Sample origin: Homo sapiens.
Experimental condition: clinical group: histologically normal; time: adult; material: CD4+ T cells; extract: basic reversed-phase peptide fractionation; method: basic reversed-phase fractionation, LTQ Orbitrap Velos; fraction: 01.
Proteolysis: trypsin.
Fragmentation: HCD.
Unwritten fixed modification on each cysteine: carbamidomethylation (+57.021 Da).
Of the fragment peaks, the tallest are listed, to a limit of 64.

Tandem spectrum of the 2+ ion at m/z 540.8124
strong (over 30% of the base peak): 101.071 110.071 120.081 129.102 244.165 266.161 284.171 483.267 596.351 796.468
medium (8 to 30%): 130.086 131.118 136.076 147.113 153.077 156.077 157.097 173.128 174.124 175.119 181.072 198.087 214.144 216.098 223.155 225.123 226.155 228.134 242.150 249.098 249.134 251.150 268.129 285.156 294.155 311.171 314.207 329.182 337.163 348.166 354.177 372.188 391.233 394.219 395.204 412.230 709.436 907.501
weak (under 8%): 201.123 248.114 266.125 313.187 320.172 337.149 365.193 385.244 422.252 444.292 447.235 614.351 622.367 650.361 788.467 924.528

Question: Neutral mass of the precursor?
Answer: 1079.610 Da, the result of (m/z minus 1.00728) times 2.

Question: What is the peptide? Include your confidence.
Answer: [Carbamyl]-LQSLLAQHK
Match confidence: confident

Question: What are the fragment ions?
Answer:
101.07,imm Q
110.07,imm H
129.10,a1
130.09,y1-NH3
147.11,y1
157.10,b1
173.13,internal SL-CO
198.09,internal QS-H2O
201.12,internal SL
216.10,internal QS
266.13,internal QH
266.16,y2-H2O
268.13,b2-NH3
284.17,y2
285.16,b2
311.17,internal QSL-H2O
313.19,internal LAQ
314.21,internal SLL
329.18,internal QSL
337.16,internal AQH
354.18,b3-H2O
372.19,b3
385.24,internal SLLA
394.22,y3-H2O
395.20,y3-NH3
412.23,y3
483.27,y4
596.35,y5
709.44,y6
796.47,y7
907.50,y8-NH3
924.53,y8

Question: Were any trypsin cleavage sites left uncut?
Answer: No, none.

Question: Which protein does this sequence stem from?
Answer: Nesprin-3 (SYNE3, Q6ZMZ3), residues 543 to 551.

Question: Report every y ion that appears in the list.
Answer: y1, y2, y3, y4, y5, y6, y7 and y8.

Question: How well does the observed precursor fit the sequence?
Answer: Error +1.4 ppm vs. calculated m/z 540.8116.